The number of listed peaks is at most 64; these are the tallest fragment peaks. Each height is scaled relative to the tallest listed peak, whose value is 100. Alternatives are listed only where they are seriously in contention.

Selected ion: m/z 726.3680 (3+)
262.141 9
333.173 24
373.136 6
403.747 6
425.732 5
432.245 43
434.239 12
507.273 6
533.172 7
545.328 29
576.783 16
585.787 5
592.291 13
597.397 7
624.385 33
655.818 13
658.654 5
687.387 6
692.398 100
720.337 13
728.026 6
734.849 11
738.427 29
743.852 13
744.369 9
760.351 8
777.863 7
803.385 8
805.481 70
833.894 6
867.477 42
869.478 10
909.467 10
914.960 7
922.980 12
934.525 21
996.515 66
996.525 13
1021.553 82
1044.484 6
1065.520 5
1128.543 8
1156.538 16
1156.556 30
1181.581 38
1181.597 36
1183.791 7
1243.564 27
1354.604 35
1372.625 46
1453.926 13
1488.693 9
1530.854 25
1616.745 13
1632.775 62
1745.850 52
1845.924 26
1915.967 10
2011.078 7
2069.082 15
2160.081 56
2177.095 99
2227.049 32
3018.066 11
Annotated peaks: 262.14 -> y2+, 333.17 -> y3+, 373.14 -> internal-NEE, 425.73 -> b7-NH3++, 432.25 -> y4+, 434.24 -> b7++, 545.33 -> y5+, 624.39 -> b5+, 655.82 -> y11++, 692.40 -> y6+, 720.34 -> y12++, 734.85 -> b12-NH3++, 738.43 -> b6+, 805.48 -> y7+, 833.89 -> y14++, 867.48 -> b7+, 934.53 -> y8+, 996.52 -> b8+, 1021.55 -> y9+, 1128.54 -> a9+, 1156.54 -> b9+, 1181.58 -> y10+, 1243.56 -> b10+, 1354.60 -> b11-H2O+, 1372.63 -> b11+, 1632.78 -> b13+, 1745.85 -> b14+, 1915.97 -> b16+, 2177.10 -> precursor+
Sequence: FHIIINEEC(+57.02)SEIFLVADK, 99%
Modified residues: carbamidomethylation on C9; Formula: C99H153N23O30S; Error: -2.4 ppm; Matched intensity: 68%; Organism: Mus musculus; Order taken from the database: F1-I4, D17-K18

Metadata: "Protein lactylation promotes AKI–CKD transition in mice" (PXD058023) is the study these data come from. The sample analysed here came from Mus musculus. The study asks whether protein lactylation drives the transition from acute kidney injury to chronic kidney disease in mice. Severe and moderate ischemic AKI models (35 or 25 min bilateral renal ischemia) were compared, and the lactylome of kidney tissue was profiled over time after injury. Digested with trypsin. Analysis was carried out on timsTOF Pro. Where isotope peaks gave a fragment's charge, it was converted to its singly charged m/z.